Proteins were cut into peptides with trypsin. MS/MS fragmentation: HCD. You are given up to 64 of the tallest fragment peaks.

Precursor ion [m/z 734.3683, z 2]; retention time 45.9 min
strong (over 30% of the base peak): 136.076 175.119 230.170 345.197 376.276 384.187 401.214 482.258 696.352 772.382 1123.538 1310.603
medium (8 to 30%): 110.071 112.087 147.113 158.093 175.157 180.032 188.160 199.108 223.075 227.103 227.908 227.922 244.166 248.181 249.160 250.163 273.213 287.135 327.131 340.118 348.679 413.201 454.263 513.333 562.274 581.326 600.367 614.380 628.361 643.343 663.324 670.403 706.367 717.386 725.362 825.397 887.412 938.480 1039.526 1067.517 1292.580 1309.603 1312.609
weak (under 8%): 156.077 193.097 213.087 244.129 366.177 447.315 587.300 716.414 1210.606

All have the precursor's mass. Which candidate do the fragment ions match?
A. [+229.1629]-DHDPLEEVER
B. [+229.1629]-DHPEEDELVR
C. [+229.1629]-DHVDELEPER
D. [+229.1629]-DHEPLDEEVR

Best fit: C
Matched ions (b and y): 5 for A, 5 for B, 15 for C and 5 for D.

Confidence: near certain, 99%
Fragment ions: 230.17: intact tag, 175.12: y(1), 1123.54: y(9), 401.21: y(3), 345.20: b(1), 696.35: b(4), 384.19: y(3)-NH3, 482.26: b(2), 772.38: y(6), 110.07: H immonium, 1067.52: b(7), 562.27: y(9)^2+, 825.40: b(5), 643.34: y(5), 413.20: b(5)^2+, 725.36: p-H2O^2+, 581.33: b(3), 227.10: int. EP, 887.41: y(7), 158.09: y(1)-NH3, 287.14: y(2)-NH3, 199.11: int. EP-CO, 454.26: a(2), 938.48: b(6), 1039.53: a(7), 112.09: R-NH3 immonium